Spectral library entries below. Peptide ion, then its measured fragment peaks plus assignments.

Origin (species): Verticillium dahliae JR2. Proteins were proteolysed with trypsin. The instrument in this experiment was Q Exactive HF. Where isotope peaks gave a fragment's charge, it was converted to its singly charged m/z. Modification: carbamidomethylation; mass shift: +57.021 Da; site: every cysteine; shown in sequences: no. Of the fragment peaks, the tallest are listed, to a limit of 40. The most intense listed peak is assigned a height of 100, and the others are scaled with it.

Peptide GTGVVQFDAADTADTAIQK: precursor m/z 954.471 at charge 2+
147.113 (7) [y1]
198.087 (30) [b3-H2O]
216.098 (9) [b3]
228.134 (28) [internal VQ]
257.161 (13) [y2-H2O]
258.145 (27) [y2-NH3]
269.161 (29)
270.141 (9)
275.172 (21) [y2]
287.171 (72) [a4]
297.156 (14) [b4-H2O]
315.166 (70) [b4]
368.230 (14)
369.213 (10)
386.240 (36) [a5]
388.255 (18) [y3]
396.224 (26) [b5-H2O]
398.203 (13)
414.235 (28) [b5]
426.197 (18)
443.224 (8)
445.168 (7)
459.292 (18) [y4]
524.282 (9) [b6-H2O]
542.293 (12) [b6]
560.340 (38) [y5]
675.368 (21) [y6]
689.364 (7) [b7]
746.402 (18) [y7]
847.453 (36) [y8]
962.480 (45) [y9]
1033.517 (49) [y10]
1104.554 (50) [y11]
1201.546 (8)
1219.578 (75) [y12]
1366.649 (100) [y13]
1476.704 (20) [y14-H2O]
1477.683 (30) [y14-NH3]
1494.706 (43) [y14]
1593.771 (38) [y15]
Chance of being right: 99%

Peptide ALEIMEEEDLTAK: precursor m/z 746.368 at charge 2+
120.081 (6)
129.102 (11) [y1-H2O]
130.086 (6) [y1-NH3]
136.076 (7)
147.113 (10) [y1]
157.134 (85) [a2]
175.120 (6)
185.129 (100) [b2]
197.128 (10) [internal LT-H2O]
202.082 (6)
215.139 (25) [internal LT]
217.136 (7)
218.150 (8) [y2]
243.134 (19) [internal LE]
261.091 (9) [internal ME]
272.119 (7)
314.171 (93) [b3]
319.197 (20) [y3]
328.114 (12)
332.124 (13)
355.160 (14)
399.264 (7)
426.196 (10)
427.255 (12) [b4]
432.283 (13) [y4]
445.209 (12)
547.310 (15) [y5]
665.841 (8)
676.350 (16) [y6]
805.395 (32) [y7]
916.432 (10) [y8-H2O]
917.419 (6) [y8-NH3]
934.439 (53) [y8]
1003.558 (14)
1047.536 (7)
1065.477 (83) [y9]
1106.618 (12)
1160.601 (7)
1178.556 (37) [y10]
1307.600 (21) [y11]
Chance of being right: 99%

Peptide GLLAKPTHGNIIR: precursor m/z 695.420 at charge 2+
129.102 (31)
143.118 (7) [a2]
171.113 (10) [b2]
175.119 (5) [y1]
185.128 (1) [internal LA]
200.139 (19) [internal AK]
239.175 (5)
242.150 (3)
284.197 (41) [b3]
288.202 (1) [y2]
310.210 (2)
327.239 (4) [a4]
355.236 (8) [b4]
572.352 (4) [y5]
615.356 (2)
620.311 (1) [internal PTHGNI]
686.909 (1) [precursor-NH3 2+]
709.413 (3) [y6]
810.461 (3) [y7]
863.488 (1)
889.500 (2) [y8-H2O]
890.479 (3) [y8-NH3]
907.510 (100) [y8]
1035.605 (15) [y9]
1036.595 (3)
1106.644 (11) [y10]
1219.715 (2)
1219.725 (4) [y11]
1389.837 (28) [precursor]
Chance of being right: 99%